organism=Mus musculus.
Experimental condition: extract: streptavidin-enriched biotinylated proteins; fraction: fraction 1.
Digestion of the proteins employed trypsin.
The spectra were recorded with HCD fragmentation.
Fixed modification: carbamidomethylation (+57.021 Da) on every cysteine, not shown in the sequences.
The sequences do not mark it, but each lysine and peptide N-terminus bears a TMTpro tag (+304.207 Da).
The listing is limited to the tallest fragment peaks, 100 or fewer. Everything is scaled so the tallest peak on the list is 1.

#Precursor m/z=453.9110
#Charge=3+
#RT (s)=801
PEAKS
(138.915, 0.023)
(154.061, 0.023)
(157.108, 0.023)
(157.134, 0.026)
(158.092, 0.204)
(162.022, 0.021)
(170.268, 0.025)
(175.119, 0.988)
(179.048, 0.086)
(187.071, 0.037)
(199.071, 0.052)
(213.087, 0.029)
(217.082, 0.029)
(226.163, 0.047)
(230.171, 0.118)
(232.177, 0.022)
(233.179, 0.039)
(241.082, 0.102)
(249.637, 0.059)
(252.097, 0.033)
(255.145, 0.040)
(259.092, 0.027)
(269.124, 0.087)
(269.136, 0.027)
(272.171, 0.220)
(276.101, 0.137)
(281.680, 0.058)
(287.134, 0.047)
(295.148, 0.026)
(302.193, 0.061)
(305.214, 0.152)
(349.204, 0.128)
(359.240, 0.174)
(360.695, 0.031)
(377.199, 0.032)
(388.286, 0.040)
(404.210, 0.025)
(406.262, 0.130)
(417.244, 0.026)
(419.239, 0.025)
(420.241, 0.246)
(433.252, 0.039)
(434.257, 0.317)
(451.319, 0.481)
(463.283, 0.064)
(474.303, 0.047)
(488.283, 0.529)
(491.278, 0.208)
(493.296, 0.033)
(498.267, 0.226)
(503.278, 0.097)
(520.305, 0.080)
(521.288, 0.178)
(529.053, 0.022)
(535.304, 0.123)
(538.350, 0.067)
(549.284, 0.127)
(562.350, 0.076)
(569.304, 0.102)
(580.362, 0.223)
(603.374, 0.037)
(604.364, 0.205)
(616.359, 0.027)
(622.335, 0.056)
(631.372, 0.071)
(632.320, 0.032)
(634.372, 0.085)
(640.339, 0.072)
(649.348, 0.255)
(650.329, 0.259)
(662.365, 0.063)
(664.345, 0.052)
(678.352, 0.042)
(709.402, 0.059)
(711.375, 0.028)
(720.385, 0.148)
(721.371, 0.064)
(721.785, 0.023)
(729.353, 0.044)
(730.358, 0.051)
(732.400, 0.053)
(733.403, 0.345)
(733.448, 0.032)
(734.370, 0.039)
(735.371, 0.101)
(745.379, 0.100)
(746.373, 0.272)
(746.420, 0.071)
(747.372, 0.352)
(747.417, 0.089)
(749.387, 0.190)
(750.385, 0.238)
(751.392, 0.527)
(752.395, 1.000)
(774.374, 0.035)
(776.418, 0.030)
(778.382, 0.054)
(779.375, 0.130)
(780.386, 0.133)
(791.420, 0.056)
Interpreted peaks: 157.108 -> y1-H2O, 158.092 -> y1-NH3, 175.119 -> y1, 249.637 -> y4^2, 255.145 -> y2-NH3, 272.171 -> y2, 305.214 -> cleaved tag, 463.283 -> b2, 498.267 -> y4, 520.305 -> b3, 569.304 -> y5, 622.335 -> y6-H2O, 640.339 -> y6, 649.348 -> b4, 711.375 -> y7, 720.385 -> b5, 791.420 -> b6
Best match: SAGEAAAPEPR (prob. 99%)
Mods: only the fixed ones | Calculated mass: 1358.7115 Da | Matched intensity: 23% | Protein's organism: Mus musculus